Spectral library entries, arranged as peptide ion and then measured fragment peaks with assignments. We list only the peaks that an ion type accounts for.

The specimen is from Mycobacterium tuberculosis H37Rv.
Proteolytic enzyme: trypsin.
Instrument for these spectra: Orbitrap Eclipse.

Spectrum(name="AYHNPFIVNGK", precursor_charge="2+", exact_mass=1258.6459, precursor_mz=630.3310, mz_values=[110.071, 120.081, 129.102, 130.086, 136.076, 147.113, 204.134, 207.114, 318.178, 354.157, 358.215, 372.169, 417.248, 486.214, 513.286, 621.327, 730.337, 774.453, 843.414, 888.489], intensity_values=[0.85, 0.17, 0.55, 0.34, 0.49, 0.51, 0.35, 0.15, 0.39, 0.35, 0.32, 0.69, 0.74, 0.40, 0.42, 0.33, 0.16, 1.00, 0.20, 0.53], assignment=["Imm-H", "Imm-F", "y1-H2O", "y1-NH3", "Imm-Y", "y1", "y2", "a2", "y3", "b3-H2O", "int(PFI)", "b3", "y4", "b4", "y9(2+)", "precursor-H2O(2+)", "b6", "y7", "b7", "y8"])
Posterior probability: 0.99

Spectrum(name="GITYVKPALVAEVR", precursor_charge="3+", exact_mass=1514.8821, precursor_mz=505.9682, mz_values=[136.076, 143.118, 171.113, 175.119, 244.166, 257.161, 274.188, 282.183, 284.199, 325.224, 364.189, 403.237, 410.278, 417.213, 427.759, 474.268, 491.809, 534.296, 573.338, 673.399, 686.425, 757.460, 830.487, 854.511, 943.557, 982.609, 1081.674], intensity_values=[0.23, 0.34, 0.18, 0.11, 1.00, 0.20, 0.15, 0.03, 0.03, 0.02, 0.02, 0.04, 0.03, 0.02, 0.06, 0.20, 0.06, 0.02, 0.12, 0.03, 0.05, 0.03, 0.02, 0.56, 0.03, 0.06, 0.04], assignment=["Imm-Y", "a2", "b2", "y1", "a3", "y2-NH3", "y2", "int(PAL)", "int(ALV)", "int(VKP)", "int(TYV)", "y3", "int(KPAL)", "b4-H2O", "y8(2+)", "y4", "y9(2+)", "b5", "y5", "y12(2+)", "y6", "y7", "b8", "y8", "b9", "y9", "y10"])
Posterior probability: 0.99

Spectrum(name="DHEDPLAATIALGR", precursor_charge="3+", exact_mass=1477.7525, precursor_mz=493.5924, mz_values=[110.071, 143.118, 145.098, 155.082, 157.133, 158.092, 171.113, 173.092, 175.119, 185.129, 187.144, 197.129, 215.114, 215.140, 226.119, 232.141, 244.129, 253.094, 328.200, 345.226, 382.137, 389.674, 416.263, 479.155, 497.164, 529.347, 576.207, 594.218, 630.394, 679.302, 683.421, 701.432, 707.302, 754.456, 772.470, 778.340, 849.377, 932.418, 950.416], intensity_values=[0.29, 0.65, 0.07, 0.06, 0.08, 0.09, 0.17, 0.08, 0.26, 0.08, 0.18, 0.08, 0.09, 0.08, 0.23, 0.12, 0.06, 0.20, 0.05, 0.29, 0.16, 0.08, 1.00, 0.11, 0.64, 0.41, 0.05, 0.49, 0.35, 0.07, 0.12, 0.28, 0.40, 0.18, 0.16, 0.34, 0.18, 0.09, 0.06], assignment=["Imm-H", "int(LG-CO)", "int(AT-CO)", "int(AT-H2O)", "int(LA-CO)", "y1-NH3", "int(LG)", "int(AT)", "y1", "int(LA)", "int(TI-CO)", "int(TI-H2O)", "y2-NH3", "int(TI)", "int(AAT-H2O)", "y2", "int(AAT)", "b2", "y3-NH3", "y3", "b3", "b7(2+)", "y4", "b4-H2O", "b4", "y5", "b5-H2O", "b5", "y6", "a6", "y7-H2O", "y7", "b6", "y8-H2O", "y8", "b7", "b8", "b9-H2O", "b9"])
Posterior probability: 0.99

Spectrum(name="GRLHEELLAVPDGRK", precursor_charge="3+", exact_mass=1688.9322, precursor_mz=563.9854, mz_values=[110.071, 129.102, 130.086, 147.111, 286.661, 360.235, 361.684, 418.226, 474.768, 510.289, 572.317, 671.381, 742.421, 855.504, 1019.569], intensity_values=[0.32, 0.34, 0.13, 0.18, 0.34, 0.31, 0.84, 0.79, 0.57, 0.32, 1.00, 0.18, 0.33, 0.21, 0.17], assignment=["Imm-H", "y1-H2O", "y1-NH3", "y1", "y5(2+)", "y3", "b6(2+)", "b7(2+)", "b8(2+)", "b9(2+)", "y5", "y6", "y7", "y8", "b9"])
Posterior probability: 0.99